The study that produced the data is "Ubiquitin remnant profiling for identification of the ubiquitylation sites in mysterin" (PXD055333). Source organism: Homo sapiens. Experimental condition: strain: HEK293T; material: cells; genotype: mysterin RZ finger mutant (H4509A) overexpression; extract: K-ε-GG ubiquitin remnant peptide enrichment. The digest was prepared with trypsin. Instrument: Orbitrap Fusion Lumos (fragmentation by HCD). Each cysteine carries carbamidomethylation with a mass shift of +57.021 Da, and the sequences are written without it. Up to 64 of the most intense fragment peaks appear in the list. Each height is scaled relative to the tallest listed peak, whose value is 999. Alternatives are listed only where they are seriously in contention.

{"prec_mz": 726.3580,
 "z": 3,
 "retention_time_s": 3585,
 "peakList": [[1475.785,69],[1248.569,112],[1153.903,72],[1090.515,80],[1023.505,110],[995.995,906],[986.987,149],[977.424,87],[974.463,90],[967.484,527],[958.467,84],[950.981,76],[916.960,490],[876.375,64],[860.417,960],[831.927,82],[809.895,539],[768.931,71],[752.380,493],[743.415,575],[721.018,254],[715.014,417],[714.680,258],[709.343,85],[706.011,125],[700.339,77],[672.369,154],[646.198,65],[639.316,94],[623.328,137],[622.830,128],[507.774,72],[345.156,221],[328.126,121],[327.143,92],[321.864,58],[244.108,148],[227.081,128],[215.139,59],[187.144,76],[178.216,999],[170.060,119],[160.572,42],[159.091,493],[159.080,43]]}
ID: WGTLTDCVVMRDPQTK[GG]R, almost certain
Precursor error: +0.2 ppm | Cleavages seen: 10 of 16 | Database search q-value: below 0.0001 | Source protein: Heterogeneous nuclear ribonucleoprotein A3 (HNRNPA3, P51991) | Position in protein: 58-74 | Species: Homo sapiens | Neutral mass: 2176.052 Da | Order not fixed by the main ion series: V9-M10, R11-D12, P13-R17
Identified fragments: 743.415 = y5, 507.774 = y7²⁺, 622.830 = y9²⁺, 672.369 = y10²⁺, 752.380 = y11²⁺, 809.895 = y12²⁺, 860.417 = y13²⁺, 916.960 = y14²⁺, 967.484 = y15²⁺, 995.995 = y16²⁺, 244.108 = b2, 345.156 = b3, 986.987 = y16-H2O²⁺, 327.143 = b3-H2O, 187.144 = internal-TL-CO, 215.139 = internal-TL, 159.091 = immonium W, 623.328 = y9²⁺ isotope